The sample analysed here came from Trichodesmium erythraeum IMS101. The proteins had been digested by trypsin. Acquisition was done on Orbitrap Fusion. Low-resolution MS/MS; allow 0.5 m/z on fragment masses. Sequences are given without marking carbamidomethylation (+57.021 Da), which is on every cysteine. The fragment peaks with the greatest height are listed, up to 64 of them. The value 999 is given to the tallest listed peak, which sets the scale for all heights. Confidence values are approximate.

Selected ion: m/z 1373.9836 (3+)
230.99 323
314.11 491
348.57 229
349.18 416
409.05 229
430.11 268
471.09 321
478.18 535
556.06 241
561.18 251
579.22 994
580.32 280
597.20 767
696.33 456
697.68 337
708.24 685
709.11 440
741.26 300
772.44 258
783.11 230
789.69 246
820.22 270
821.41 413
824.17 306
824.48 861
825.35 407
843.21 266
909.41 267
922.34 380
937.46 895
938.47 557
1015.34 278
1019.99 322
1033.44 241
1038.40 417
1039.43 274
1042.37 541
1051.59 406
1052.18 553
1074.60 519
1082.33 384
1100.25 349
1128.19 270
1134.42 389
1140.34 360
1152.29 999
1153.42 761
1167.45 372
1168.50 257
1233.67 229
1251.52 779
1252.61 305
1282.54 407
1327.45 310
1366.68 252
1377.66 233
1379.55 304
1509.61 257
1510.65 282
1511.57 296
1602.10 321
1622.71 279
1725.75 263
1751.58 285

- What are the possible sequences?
  RPDIDVQLTENIDSENVNSQTEENQVTETLETETTK
Confidence: confident

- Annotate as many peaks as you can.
  349.18 (y3), 478.18 (y4), 579.22 (y5), 708.24 (y6), 821.41 (y7), 922.34 (y8), 1051.59 (y9), 1152.29 (y10), 1251.52 (y11), 1379.55 (y12), 1622.71 (y14), 1751.58 (y15), 597.20 (b5), 696.33 (b6), 348.57 (b6++), 824.48 (b7), 937.46 (b8), 1038.40 (b9), 1167.45 (b10), 1509.61 (b13), 1725.75 (b15), 1134.42 (b20++), 561.18 (y5-H2O), 1033.44 (y9-H2O), 1377.66 (b12-NH3), 909.41 (a8), 1366.68 (a12), 580.32 (y5 M+1), 825.35 (b7 M+1), 938.47 (b8 M+1), 1039.43 (b9 M+1), 1153.42 (y10 M+1), 1168.50 (b10 M+1), 1252.61 (y11 M+1), 1510.65 (b13 M+1)

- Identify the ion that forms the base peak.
  The ion at m/z 1152.29 is y10, corresponding to the last 10 residues (TETLETETTK), charge 1+.

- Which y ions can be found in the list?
  y3, y4, y5, y6, y7, y8, y9, y10, y11, y12, y14 and y15.

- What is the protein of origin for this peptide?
  OmpA/MotB (Tery_3734, Q10Y84), residues 44 to 79.

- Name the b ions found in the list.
  b5, b6, b7, b8, b9, b10, b13, b15 and b20.